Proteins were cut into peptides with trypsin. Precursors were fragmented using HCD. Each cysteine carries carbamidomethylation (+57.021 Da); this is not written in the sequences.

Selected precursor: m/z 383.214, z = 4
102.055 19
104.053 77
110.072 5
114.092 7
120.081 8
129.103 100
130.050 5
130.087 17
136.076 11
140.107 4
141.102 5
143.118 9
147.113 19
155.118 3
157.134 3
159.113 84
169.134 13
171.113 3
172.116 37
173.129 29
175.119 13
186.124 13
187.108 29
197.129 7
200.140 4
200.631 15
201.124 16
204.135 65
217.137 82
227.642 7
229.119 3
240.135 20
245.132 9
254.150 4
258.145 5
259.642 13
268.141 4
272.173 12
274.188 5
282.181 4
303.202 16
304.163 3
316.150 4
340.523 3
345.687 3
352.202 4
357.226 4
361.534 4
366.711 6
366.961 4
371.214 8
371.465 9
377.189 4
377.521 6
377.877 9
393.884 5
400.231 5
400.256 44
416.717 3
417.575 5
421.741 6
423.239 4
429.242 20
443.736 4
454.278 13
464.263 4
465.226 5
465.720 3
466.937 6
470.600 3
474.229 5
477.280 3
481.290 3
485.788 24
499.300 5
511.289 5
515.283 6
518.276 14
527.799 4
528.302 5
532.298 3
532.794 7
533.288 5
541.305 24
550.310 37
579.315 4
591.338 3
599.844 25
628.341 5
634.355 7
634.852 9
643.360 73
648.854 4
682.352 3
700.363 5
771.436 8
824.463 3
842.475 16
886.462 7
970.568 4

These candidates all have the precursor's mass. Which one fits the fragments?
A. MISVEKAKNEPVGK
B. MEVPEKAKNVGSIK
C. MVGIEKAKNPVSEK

A fits best. b and y ions that find a matching peak: 17 for A, 2 for B and 3 for C.

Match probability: 99%
Fragment annotation:
E immonium	102.055
M immonium	104.053
y1-H2O	129.103
y1-NH3	130.087
y1	147.113
int PV-CO	169.134
int IS-CO	173.129
y2-H2O	186.124
y2-NH3	187.108
int PV	197.129
int KA	200.140
y4²⁺	200.631
int IS	201.124
y2	204.135
a2	217.137
int VE	229.119
int EK-H2O	240.135
b2	245.132
int PVG	254.150
int EK	258.145
y3	303.202
int SVE	316.150
y11³⁺	400.231
y4	400.256
y8²⁺	421.741
y12³⁺	429.242
y13³⁺	466.937
y9-NH3²⁺	477.280
y9²⁺	485.788
y5-H2O	511.289
y10-H2O²⁺	541.305
y10²⁺	550.310
y11²⁺	599.844
y12-H2O²⁺	634.355
y12-NH3²⁺	634.852
y12²⁺	643.360
y7	771.436
y8-H2O	824.463
y8	842.475
y9	970.568